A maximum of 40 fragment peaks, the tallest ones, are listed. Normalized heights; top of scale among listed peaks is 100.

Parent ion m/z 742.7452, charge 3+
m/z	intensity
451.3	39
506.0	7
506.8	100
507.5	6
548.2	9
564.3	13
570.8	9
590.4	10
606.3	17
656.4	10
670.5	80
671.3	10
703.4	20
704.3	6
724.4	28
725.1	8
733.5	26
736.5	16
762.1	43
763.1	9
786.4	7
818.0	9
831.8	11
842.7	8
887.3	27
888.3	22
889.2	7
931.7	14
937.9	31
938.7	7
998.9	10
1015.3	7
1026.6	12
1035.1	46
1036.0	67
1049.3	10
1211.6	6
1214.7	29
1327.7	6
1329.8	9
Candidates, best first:
1) (tmtpro)-RELPPDQAQYC(cam)IK(tmtpro), probability 99%
Modified residues: a TMTpro tag on the N-terminus, carbamidomethylation on C11 and a TMTpro tag on K13 | Formula: C86[13C]14H162N22[15N]4O28S | Theoretical neutral mass: 2225.2124 Da | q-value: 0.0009 | From protein: Alpha-actinin-2 (ACTN2, P35609) | Location: 852-864 | Organism: Homo sapiens | Precursor neutral mass: 2225.214 Da | Order not fixed by the main ion series: R1-E2, P4-D6
Explained peaks: 451.3 y1 | 564.3 y2 | 724.4 y3 | 887.3 y4 | 1214.7 y7 | 762.1 y10 2+ | 590.4 b2 | 703.4 b3 | 506.8 b6 2+ | 570.8 b7 2+ | 1211.6 b8 | 606.3 b8 2+ | 670.5 b9 2+ | 831.8 b11 2+ | 656.4 y8-H2O 2+ | 704.3 b3 isotope

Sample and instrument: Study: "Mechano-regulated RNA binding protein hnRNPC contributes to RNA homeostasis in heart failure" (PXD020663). The sample originates from Homo sapiens. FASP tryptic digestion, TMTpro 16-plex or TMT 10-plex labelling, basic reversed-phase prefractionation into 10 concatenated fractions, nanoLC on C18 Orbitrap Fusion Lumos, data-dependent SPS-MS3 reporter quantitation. Proteolysis: trypsin. Instrument used: Orbitrap Fusion Lumos. Fragmentation used: CID. MS2 resolution: low (0.5 m/z tolerance).